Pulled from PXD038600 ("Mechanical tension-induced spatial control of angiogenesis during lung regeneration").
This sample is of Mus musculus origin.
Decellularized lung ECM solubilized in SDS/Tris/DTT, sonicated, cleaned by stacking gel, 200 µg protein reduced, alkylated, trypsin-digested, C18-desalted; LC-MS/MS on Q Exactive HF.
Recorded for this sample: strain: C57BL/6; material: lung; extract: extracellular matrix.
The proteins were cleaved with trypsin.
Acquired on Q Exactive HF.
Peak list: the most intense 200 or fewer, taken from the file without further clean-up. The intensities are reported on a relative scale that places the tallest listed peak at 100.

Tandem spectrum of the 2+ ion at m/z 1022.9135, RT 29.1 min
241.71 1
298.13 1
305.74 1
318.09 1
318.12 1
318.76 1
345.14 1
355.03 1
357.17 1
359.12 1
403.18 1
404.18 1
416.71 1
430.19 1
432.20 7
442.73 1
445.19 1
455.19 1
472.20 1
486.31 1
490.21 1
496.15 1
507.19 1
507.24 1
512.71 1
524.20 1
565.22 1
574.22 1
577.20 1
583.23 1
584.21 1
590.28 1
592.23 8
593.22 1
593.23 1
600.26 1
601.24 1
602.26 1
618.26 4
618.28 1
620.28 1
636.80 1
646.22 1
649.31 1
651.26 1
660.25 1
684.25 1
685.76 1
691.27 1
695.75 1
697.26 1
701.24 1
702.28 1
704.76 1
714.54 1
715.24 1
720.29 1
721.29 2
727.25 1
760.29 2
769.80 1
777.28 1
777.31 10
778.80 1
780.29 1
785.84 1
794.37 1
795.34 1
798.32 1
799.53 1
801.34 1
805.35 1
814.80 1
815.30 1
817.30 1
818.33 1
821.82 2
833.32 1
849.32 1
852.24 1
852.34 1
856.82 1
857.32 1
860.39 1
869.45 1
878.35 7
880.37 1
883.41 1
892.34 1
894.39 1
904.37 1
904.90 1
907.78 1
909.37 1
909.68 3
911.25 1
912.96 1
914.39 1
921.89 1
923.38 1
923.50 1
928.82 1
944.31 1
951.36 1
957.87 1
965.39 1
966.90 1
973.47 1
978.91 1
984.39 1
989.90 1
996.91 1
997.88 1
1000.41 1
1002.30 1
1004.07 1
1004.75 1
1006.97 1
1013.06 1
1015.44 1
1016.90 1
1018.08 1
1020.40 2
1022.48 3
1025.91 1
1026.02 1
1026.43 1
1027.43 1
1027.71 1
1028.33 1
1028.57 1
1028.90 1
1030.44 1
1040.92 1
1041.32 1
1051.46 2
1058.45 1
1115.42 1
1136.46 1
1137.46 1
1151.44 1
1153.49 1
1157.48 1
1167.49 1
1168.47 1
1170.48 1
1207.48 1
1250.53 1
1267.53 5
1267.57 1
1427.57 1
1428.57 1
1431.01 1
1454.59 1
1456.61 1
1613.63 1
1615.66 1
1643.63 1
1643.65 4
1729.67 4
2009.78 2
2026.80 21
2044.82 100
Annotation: 432.20 y3, 592.23 y4, 720.29 y5, 777.31 y6, 878.35 y7, 1153.49 y9, 1267.53 y10, 1427.57 y11, 821.82 y13++, 1729.67 y14, 921.89 y15++, 965.39 y16++, 403.18 b4, 490.21 b5, 618.26 b6, 892.34 b8, 1020.40 b9, 1167.49 b10, 1613.63 b14, 318.12 y2-NH3, 574.22 y4-H2O, 1136.46 y9-NH3, 769.80 y12-NH3++, 856.82 y14-NH3++, 298.13 b3-H2O, 472.20 b5-H2O, 600.26 b6-H2O, 601.24 b6-NH3, 760.29 b7-H2O, 1250.53 b11-H2O, 590.28 a6, 2044.82 prec, 593.23 y4 isotope, 857.32 y14-NH3++ isotope, 1137.46 y9-NH3 isotope
Candidate: N[+0.9840]SLSSQC[+57.0215]NQFTGQC[+57.0215]PC[+57.0215]R - 98%
Modified residues: deamidation on N1, carbamidomethylation on C7, carbamidomethylation on C14 and carbamidomethylation on C16
Share of listed intensity explained: 59%
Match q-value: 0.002
Observed mass: 2043.812 Da
Residues the ladder does not order: P15-R17